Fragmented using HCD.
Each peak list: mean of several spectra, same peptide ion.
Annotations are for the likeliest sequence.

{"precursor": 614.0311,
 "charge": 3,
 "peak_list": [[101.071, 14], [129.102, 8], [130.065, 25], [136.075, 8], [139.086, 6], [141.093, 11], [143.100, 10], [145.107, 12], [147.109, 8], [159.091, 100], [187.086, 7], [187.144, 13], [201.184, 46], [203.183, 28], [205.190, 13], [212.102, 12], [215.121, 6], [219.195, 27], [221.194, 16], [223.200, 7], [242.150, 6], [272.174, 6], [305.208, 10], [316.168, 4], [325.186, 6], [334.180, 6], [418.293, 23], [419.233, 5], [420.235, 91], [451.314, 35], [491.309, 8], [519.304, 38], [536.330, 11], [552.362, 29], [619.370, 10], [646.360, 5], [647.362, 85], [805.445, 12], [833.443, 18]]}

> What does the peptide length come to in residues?
Length: 10 residues.

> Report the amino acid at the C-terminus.
Lysine, written K.

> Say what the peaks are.
101.071  imm Q
159.091  imm W
242.150  int(LQ)
305.208  cleaved tag
420.235  b1
451.314  y1
491.309  a2
519.304  b2
552.362  y2
619.370  a3
647.362  b3
805.445  a4
833.443  b4

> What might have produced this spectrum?
* (itraq8)-DVQWLQTITK(itraq8) (0.99)